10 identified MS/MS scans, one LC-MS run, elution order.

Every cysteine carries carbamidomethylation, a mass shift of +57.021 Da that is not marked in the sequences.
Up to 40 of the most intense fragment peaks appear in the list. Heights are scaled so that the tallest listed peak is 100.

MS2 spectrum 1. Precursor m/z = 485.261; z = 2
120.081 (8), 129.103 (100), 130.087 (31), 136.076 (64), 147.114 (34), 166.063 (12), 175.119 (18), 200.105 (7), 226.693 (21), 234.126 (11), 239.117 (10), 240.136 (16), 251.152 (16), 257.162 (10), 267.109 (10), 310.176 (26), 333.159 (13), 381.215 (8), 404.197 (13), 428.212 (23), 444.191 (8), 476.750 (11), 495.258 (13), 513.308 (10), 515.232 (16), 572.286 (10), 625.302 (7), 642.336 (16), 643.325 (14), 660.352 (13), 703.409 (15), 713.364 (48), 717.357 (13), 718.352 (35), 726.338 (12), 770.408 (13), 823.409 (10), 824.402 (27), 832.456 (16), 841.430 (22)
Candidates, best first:
- KQAFNAYK (prob. 0.99)
Molecular formula: C45H68N12O12 | Share of listed intensity explained: 67% | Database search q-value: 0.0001 | Precursor neutral mass: 968.507 Da | Order not fixed by the main ion series: none
Matched peaks: [(129.103, "y(1)-H2O+"), (136.076, "imm. Y"), (713.364, "y(6)+"), (147.114, "y(1)+"), (130.087, "y(1)-NH3+"), (824.402, "y(7)-NH3+"), (310.176, "y(2)+"), (841.430, "y(7)+"), (642.336, "y(5)+"), (240.136, "b(2)-NH3+"), (643.325, "b(6)-NH3+"), (660.352, "b(6)+"), (333.159, "internal AFN"), (404.197, "internal AFNA"), (495.258, "y(4)+"), (476.750, "precursor-NH3++"), (823.409, "b(7)+"), (257.162, "b(2)+"), (572.286, "b(5)-NH3+"), (381.215, "y(3)+"), (120.081, "imm. F"), (200.105, "internal QA"), (625.302, "y(5)-NH3+")]

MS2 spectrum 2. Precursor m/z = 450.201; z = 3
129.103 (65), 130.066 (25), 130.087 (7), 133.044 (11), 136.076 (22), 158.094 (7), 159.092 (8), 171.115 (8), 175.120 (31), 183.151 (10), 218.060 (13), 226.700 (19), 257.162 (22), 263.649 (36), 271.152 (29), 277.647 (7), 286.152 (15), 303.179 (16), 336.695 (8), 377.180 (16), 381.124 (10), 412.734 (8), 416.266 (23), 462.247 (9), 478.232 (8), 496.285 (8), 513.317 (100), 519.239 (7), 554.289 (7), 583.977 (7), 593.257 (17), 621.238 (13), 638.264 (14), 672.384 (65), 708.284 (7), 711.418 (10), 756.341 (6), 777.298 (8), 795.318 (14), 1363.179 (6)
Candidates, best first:
- RNPWSDSESDR (prob. 0.99)
Molecular formula: C54H81N19O22 | Share of listed intensity explained: 21% | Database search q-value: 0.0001 | Precursor neutral mass: 1347.581 Da | Order not fixed by the main ion series: R1-N2, P3-W4, S7-E8, S9-D10
Matched peaks: [(175.120, "y(1)+"), (271.152, "b(2)+"), (593.257, "y(5)+"), (377.180, "y(3)+"), (795.318, "y(7)+"), (159.092, "imm. W"), (158.094, "y(1)-NH3+"), (708.284, "y(6)+"), (554.289, "b(4)+"), (277.647, "b(4)++"), (756.341, "b(6)+")]

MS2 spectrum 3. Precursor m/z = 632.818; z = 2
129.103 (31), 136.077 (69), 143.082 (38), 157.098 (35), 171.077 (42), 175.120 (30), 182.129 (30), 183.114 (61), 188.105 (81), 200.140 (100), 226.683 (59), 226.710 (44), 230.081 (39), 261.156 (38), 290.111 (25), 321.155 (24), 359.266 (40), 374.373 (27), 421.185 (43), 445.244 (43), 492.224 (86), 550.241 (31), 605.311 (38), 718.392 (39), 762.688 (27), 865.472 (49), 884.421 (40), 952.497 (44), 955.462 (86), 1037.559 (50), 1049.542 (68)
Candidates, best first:
- NTPSFLIACNK (prob. 0.99)
Molecular formula: C55H89N15O17S | Share of listed intensity explained: 39% | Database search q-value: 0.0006 | Precursor neutral mass: 1263.621 Da | Order not fixed by the main ion series: N1-T2, N10-K11
Matched peaks: [(492.224, "y(4)+"), (188.105, "a(2)+"), (1049.542, "y(9)+"), (865.472, "y(7)+"), (952.497, "y(8)+"), (445.244, "internal PSFL"), (421.185, "y(3)+"), (718.392, "y(6)+"), (261.156, "y(2)+"), (605.311, "y(5)+"), (129.103, "y(1)-H2O+")]

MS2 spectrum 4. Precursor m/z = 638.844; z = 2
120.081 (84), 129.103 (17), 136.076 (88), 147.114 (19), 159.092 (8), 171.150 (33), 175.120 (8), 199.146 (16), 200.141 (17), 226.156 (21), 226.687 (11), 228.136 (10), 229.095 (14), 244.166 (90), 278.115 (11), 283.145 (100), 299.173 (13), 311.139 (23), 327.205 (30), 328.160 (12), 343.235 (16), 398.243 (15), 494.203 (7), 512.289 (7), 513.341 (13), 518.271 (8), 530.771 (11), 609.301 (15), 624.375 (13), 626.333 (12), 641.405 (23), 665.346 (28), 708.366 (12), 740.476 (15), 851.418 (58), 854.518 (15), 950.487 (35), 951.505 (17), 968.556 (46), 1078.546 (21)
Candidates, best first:
- VVQVWFQNTR (prob. 0.99)
Molecular formula: C59H89N17O15 | Share of listed intensity explained: 34% | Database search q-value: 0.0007 | Precursor neutral mass: 1275.673 Da | Order not fixed by the main ion series: Q7-T9
Matched peaks: [(120.081, "imm. F"), (851.418, "y(6)+"), (950.487, "y(7)+"), (171.150, "a(2)+"), (327.205, "b(3)+"), (665.346, "y(5)+"), (1078.546, "y(8)+"), (199.146, "b(2)+"), (530.771, "y(8)-H2O++"), (175.120, "y(1)+"), (159.092, "imm. W"), (518.271, "y(4)+")]

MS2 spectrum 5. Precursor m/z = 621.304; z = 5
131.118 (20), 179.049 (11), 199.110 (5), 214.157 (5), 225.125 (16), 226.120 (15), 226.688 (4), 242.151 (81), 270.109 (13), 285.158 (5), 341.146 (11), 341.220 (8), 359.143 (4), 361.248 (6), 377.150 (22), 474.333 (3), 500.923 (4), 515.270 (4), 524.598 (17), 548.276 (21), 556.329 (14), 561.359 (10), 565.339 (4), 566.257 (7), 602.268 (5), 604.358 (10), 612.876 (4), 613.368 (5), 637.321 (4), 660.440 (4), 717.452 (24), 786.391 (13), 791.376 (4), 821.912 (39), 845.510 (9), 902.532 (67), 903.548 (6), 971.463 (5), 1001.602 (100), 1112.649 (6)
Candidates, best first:
- TPAQLAGHMQTHLGGAAPPVPGDAPQPQPTC (prob. 0.90)
Molecular formula: C133H208N40O42S2 | Share of listed intensity explained: 42% | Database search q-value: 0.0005 | Precursor neutral mass: 3101.484 Da | Order not fixed by the main ion series: T1-P2, A3-H12, L13-G15, P18-Q26, P27-Q28, P29-T30
Matched peaks: [(242.151, "a(3)+"), (821.912, "b(17)++"), (377.150, "y(3)+"), (548.276, "b(17)+++"), (524.598, "b(16)+++"), (786.391, "b(16)++"), (270.109, "internal PGD"), (179.049, "y(1)+"), (341.146, "internal PGDA"), (566.257, "internal PGDAPQ"), (199.110, "b(2)+"), (602.268, "y(5)+"), (500.923, "b(15)+++"), (359.143, "y(3)-H2O+"), (637.321, "b(12)++")]
Probably mixed in: LQVGQGVSLTLK, charge 2, m/z 621.87; its peaks: b(3)+ 341.220, y(3)+ 361.248, y(4)+ 474.333, y(5)+ 561.359, y(7)+ 717.452, y(8)+ 845.510, y(9)+ 902.532, y(10)+ 1001.602

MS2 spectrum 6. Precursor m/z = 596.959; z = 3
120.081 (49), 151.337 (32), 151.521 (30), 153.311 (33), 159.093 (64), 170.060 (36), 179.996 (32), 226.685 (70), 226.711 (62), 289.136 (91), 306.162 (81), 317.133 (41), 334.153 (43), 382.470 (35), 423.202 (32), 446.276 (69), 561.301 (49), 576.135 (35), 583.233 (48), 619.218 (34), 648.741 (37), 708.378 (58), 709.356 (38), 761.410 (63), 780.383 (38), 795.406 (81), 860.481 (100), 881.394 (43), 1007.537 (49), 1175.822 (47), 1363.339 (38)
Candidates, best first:
- VHGECIANLSFDITGR (prob. 0.90)
Molecular formula: C76H121N23O25S | Share of listed intensity explained: 28% | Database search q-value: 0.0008 | Precursor neutral mass: 1787.855 Da | Order not fixed by the main ion series: V1-E4, I6-N8, I13-R16
Matched peaks: [(795.406, "y(7)+"), (446.276, "y(4)+"), (708.378, "y(6)+"), (120.081, "imm. F"), (561.301, "y(5)+"), (583.233, "b(5)+"), (881.394, "b(8)+"), (423.202, "b(4)+")]

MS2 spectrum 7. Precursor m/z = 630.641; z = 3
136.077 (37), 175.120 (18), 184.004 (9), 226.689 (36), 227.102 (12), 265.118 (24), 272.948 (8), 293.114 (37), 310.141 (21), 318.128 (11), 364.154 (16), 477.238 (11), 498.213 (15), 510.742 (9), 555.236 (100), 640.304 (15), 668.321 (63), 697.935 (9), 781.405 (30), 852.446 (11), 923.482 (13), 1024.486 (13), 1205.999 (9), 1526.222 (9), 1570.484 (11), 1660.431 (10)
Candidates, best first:
- YEAIYPETAAILGYCR (prob. 0.99)
Molecular formula: C86H128N20O26S | Share of listed intensity explained: 74% | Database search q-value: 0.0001 | Precursor neutral mass: 1888.901 Da | Order not fixed by the main ion series: Y1-E2, P6-T8, Y14-C15
Matched peaks: [(555.236, "y(4)+"), (668.321, "y(5)+"), (293.114, "b(2)+"), (136.077, "imm. Y"), (781.405, "y(6)+"), (265.118, "a(2)+"), (175.120, "y(1)+"), (364.154, "b(3)+"), (498.213, "y(3)+"), (640.304, "b(5)+"), (923.482, "y(8)+"), (227.102, "internal PE"), (318.128, "y(2)-NH3+"), (477.238, "b(4)+"), (852.446, "y(7)+")]

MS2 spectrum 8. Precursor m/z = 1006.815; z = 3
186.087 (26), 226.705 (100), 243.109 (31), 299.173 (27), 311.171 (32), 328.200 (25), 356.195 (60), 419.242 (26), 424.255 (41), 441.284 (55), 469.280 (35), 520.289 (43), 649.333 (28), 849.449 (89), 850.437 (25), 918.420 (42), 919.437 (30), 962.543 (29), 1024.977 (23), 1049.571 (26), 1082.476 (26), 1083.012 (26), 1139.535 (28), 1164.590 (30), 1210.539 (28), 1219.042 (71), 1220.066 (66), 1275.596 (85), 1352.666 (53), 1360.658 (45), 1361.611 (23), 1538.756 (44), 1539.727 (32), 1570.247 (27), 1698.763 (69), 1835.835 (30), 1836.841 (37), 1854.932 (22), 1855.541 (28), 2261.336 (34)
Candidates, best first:
- IGQGILCIDNVHCGETSDSISLETPFR (prob. 0.99)
Molecular formula: C127H204N36O45S2 | Share of listed intensity explained: 70% | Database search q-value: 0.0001 | Precursor neutral mass: 3017.423 Da | Order not fixed by the main ion series: I1-Q3, C7-I8, N10-V11, G14-E15, T16-S17, S21-L22, P25-R27
Matched peaks: [(849.449, "y(7)+"), (1275.596, "y(22)++"), (1219.042, "y(21)++"), (1698.763, "y(15)+"), (356.195, "b(4)+"), (441.284, "a(5)+"), (1352.666, "y(12)+"), (1360.658, "y(24)++"), (1538.756, "y(14)+"), (520.289, "y(4)+"), (918.420, "y(16)++"), (1836.841, "b(17)-H2O+"), (469.280, "b(5)+"), (243.109, "internal GQG"), (919.437, "b(17)-NH3++"), (1835.835, "y(16)+"), (1164.590, "y(10)+"), (962.543, "y(8)+"), (649.333, "y(5)+"), (1210.539, "y(21)-NH3++"), (299.173, "b(3)+"), (1082.476, "y(19)++"), (186.087, "internal GQ"), (419.242, "y(3)+"), (1049.571, "y(9)+"), (328.200, "a(4)+"), (1024.977, "y(18)++")]

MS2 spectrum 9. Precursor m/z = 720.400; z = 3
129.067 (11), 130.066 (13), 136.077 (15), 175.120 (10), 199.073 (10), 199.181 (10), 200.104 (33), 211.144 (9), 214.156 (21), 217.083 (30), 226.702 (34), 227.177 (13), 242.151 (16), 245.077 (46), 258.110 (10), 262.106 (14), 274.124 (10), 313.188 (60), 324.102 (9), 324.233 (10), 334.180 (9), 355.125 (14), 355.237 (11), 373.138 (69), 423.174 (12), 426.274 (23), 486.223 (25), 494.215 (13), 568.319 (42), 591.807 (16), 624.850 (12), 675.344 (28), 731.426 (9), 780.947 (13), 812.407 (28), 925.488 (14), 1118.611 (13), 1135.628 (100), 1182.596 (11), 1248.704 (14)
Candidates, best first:
- DEQILAQLLPLLHGNVNGSK (prob. 0.90)
Molecular formula: C95H159N27O30 | Share of listed intensity explained: 76% | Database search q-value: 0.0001 | Precursor neutral mass: 2158.178 Da | Order not fixed by the main ion series: D1-E2, A6-L8, P10-L11, G14-K20
Matched peaks: [(1135.628, "y(11)+"), (373.138, "b(3)+"), (313.188, "internal LAQ"), (245.077, "b(2)+"), (568.319, "y(11)++"), (200.104, "internal AQ"), (217.083, "a(2)+"), (675.344, "y(7)+"), (812.407, "y(8)+"), (486.223, "b(4)+"), (426.274, "internal QILA"), (214.156, "internal QI-CO"), (242.151, "internal QI"), (925.488, "y(9)+"), (355.125, "b(3)-H2O+"), (1248.704, "y(12)+"), (1118.611, "y(11)-NH3+"), (227.177, "internal IL"), (780.947, "y(15)++"), (624.850, "y(12)++"), (355.237, "internal QIL"), (199.181, "internal IL-CO"), (258.110, "internal EQ"), (211.144, "internal LP")]

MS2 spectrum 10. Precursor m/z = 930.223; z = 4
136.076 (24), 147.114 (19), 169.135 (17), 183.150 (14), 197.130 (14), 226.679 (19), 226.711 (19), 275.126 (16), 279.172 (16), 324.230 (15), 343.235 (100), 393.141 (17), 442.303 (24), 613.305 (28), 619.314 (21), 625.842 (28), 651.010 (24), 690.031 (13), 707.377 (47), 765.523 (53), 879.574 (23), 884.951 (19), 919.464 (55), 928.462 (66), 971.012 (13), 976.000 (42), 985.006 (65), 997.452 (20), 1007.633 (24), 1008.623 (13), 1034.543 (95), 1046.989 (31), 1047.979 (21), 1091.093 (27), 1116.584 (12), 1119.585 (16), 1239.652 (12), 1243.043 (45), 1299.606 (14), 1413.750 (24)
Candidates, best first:
- YPLFASGSDDGSVIVCHGMVYNDLLQNPLLVPVK (prob. 0.90)
Molecular formula: C168H261N41O50S2 | Share of listed intensity explained: 35% | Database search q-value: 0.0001 | Precursor neutral mass: 3716.863 Da | Order not fixed by the main ion series: Y1-M19, Y21-D23, P28-L30, P32-V33
Matched peaks: [(343.235, "y(3)+"), (765.523, "y(7)+"), (1243.043, "b(23)++"), (1046.989, "b(20)++"), (136.076, "imm. Y"), (1007.633, "y(9)+"), (442.303, "y(4)+"), (879.574, "y(8)+"), (997.452, "b(19)++"), (147.114, "y(1)+"), (393.141, "internal YND"), (324.230, "internal PLL"), (1299.606, "b(24)++")]

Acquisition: The sample derives from Homo sapiens. Sample details: strain: HEK293T; material: nuclear extract; extract: pull-down with biotinylated G4-containing core promoter DNA; treatment: vehicle (DMSO). The peptides come from proteins digested with trypsin. Acquisition details: instrument Orbitrap Exploris 480, fragmentation HCD.